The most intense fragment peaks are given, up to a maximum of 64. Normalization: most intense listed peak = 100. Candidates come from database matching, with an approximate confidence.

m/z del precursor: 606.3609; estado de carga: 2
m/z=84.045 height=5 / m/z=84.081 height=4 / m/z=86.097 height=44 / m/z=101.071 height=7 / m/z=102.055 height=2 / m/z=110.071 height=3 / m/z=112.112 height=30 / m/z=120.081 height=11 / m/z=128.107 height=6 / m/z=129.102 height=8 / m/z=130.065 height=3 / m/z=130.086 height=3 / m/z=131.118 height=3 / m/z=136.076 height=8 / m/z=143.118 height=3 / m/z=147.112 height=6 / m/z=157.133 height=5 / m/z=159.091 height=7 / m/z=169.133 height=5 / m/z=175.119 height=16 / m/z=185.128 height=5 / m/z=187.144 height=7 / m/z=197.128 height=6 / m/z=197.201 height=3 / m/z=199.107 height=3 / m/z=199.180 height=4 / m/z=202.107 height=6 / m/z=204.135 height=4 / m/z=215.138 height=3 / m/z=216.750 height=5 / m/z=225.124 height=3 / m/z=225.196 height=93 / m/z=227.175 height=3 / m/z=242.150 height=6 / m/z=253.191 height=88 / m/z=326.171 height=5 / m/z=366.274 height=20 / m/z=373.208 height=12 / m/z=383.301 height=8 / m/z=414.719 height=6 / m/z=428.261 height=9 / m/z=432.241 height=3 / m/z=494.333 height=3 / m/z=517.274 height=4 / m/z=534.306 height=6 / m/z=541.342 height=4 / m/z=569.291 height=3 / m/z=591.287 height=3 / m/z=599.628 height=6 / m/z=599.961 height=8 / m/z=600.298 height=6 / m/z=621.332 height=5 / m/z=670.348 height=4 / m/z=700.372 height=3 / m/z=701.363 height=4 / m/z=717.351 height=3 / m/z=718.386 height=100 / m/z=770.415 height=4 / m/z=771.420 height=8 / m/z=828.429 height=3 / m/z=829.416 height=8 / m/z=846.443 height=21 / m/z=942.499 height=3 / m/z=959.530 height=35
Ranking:
- (+26.02)-LLLQPSPYVR - medium, 80%
- something else - very low, 20%
Annotated peaks: 175.12 [y1]; 534.31 [y4]; 621.33 [y5]; 718.39 [y6]; 846.44 [y7]; 959.53 [y8]; 253.19 [b2]; 366.27 [b3]; 494.33 [b4]; 517.27 [y4-NH3]; 700.37 [y6-H2O]; 701.36 [y6-NH3]; 828.43 [y7-H2O]; 829.42 [y7-NH3]; 414.72 [y7-H2O++]; 942.50 [y8-NH3]; 112.11 [a1]; 225.20 [a2]; 199.18 [internal-LL-CO]; 227.18 [internal-LL]; 242.15 [internal-LQ]; 84.05 [imm. Q-NH3]; 86.10 [imm. L/I]; 101.07 [imm. Q]; 136.08 [imm. Y]

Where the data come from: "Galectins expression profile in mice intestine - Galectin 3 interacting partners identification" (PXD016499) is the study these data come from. Taxon: Mus musculus. Conditions of this sample: strain: C57BL/6; material: jejunum enterocytes. Proteins were proteolysed with trypsin. Fragmented using HCD.